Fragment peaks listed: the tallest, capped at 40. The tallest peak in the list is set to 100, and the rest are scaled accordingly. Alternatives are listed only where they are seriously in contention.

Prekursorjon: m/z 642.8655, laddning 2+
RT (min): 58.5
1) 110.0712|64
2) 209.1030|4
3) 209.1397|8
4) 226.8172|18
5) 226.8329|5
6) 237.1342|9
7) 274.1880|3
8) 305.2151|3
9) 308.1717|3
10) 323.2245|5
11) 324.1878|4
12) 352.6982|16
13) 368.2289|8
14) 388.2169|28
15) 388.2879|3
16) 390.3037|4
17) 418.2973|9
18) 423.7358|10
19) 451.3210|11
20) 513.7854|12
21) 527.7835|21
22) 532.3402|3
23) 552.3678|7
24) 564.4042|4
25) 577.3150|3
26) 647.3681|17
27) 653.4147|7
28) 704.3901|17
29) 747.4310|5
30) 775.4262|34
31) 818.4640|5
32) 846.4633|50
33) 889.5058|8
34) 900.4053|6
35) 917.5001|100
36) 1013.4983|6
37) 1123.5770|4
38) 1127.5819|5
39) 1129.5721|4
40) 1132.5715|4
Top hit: [+304.2071]-INDGAAAHVL (almost certain)
Share of listed intensity explained: 70%
Organism: Bdellovibrio bacteriovorus
Observed mass: 1283.716 Da
Stretches of unproven order: none
What each peak is: 368.2289: y3, 418.2973: b1, 532.3402: b2, 647.3681: b3, 704.3901: b4, 775.4262: b5, 846.4633: b6, 917.5001: b7, 527.7835: b8 2+, 577.3150: b9 2+, 390.3037: a1, 747.4310: a5, 818.4640: a6, 889.5058: a7, 209.1030: internal-AH, 209.1397: internal-HV-CO, 237.1342: internal-HV, 308.1717: internal-AHV, 110.0712: Imm-H, 305.2151: whole tag

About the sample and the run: For digestion, trypsin was used. Measurements were performed with Orbitrap Fusion Lumos as the instrument.